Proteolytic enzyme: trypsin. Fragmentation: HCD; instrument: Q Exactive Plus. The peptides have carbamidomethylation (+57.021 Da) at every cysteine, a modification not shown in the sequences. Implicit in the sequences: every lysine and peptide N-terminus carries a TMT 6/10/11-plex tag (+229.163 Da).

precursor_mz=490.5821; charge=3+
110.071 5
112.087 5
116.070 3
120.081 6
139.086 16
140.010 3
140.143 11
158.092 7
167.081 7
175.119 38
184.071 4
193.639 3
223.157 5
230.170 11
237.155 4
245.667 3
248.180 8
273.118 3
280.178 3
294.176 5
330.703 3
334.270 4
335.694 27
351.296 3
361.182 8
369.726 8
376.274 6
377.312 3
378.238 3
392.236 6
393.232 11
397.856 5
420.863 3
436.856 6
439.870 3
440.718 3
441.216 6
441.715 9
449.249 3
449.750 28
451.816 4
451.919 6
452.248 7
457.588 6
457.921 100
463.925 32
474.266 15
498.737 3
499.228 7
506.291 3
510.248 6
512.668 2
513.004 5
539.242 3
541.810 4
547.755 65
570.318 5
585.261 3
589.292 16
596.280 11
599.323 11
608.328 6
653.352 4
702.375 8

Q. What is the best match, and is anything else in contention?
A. RSNT[+79.9663]LDIADR
Match probability: 98%

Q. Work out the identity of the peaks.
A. immonium R-NH3 (112.087), y(1)-NH3 (158.092), y(1) (175.119), b(1)²⁺ (193.639), intact tag (230.170), b(2)²⁺ (237.155), y(2)-NH3 (273.118), b(3)²⁺ (294.176), b(4)-H3PO4²⁺ (335.694), y(3) (361.182), b(5)-H3PO4²⁺ (392.236), b(6)-H3PO4²⁺ (449.750), precursor-H3PO4³⁺ (457.921), y(4) (474.266), b(6)²⁺ (498.737), b(7)-H3PO4²⁺ (506.291), b(8)-H3PO4²⁺ (541.810), b(3)-NH3 (570.318), y(5) (589.292), b(9)-H3PO4²⁺ (599.323), y(6) (702.375)